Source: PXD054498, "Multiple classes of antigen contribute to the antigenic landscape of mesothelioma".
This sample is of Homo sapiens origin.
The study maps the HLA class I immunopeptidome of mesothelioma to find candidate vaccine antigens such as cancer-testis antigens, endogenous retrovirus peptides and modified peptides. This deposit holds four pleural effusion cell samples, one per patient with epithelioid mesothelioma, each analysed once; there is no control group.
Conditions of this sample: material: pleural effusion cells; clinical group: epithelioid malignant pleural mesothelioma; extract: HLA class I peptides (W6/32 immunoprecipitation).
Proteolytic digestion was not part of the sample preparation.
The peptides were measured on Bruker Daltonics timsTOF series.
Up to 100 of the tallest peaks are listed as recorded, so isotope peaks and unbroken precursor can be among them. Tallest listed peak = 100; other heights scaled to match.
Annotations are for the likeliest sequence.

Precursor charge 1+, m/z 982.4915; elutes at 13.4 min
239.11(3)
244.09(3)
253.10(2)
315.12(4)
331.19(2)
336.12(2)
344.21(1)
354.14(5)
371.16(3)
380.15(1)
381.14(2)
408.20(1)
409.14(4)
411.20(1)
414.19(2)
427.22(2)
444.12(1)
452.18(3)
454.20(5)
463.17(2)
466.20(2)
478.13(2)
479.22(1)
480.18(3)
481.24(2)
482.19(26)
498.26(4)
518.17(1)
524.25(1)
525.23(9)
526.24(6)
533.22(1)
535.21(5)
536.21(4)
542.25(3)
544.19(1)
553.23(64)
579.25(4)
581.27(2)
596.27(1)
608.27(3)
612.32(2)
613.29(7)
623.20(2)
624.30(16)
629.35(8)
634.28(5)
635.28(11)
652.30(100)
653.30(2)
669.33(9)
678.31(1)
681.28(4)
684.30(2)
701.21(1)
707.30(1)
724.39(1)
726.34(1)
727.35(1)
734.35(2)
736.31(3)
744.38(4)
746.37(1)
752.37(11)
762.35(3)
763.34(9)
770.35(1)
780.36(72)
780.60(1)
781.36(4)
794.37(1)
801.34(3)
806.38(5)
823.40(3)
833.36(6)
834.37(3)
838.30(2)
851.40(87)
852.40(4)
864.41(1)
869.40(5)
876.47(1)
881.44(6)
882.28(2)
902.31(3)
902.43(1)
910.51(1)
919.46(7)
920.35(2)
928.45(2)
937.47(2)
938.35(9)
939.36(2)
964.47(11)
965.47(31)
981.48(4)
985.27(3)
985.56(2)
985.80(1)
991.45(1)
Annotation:
- 239.11: b2
- 244.09: internal-DQ
- 253.10: internal-HD
- 315.12: internal-DQA
- 331.19: y3
- 354.14: b3
- 381.14: internal-HDQ
- 414.19: internal-DQAV
- 427.22: internal-QAVQ
- 452.18: internal-HDQA
- 454.20: a4
- 482.19: b4
- 525.23: a5
- 526.24: a5 iso1
- 535.21: b5-18
- 553.23: b5
- 612.32: y6-17
- 624.30: a6
- 629.35: y6
- 634.28: b6-18
- 635.28: b6-17
- 652.30: b6
- 653.30: b6 iso1
- 744.38: y7
- 752.37: a7
- 762.35: b7-18
- 763.34: b7-17
- 780.36: b7
- 781.36: b7 iso1
- 823.40: a8
- 833.36: b8-18
- 834.37: b8-18 iso1
- 851.40: b8
- 852.40: b8 iso1
- 864.41: y8-17
- 881.44: y8
- 964.47: precursor-18
- 965.47: precursor-17
Likeliest peptide: THDQAVQAL - 99%
Elemental formula: C41H67N13O15
Intensity explained: 78%
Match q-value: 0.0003
Protein: Beta-2-syntrophin (SNTB2, Q13425)
Location: 175-183
Observed mass: 981.484 Da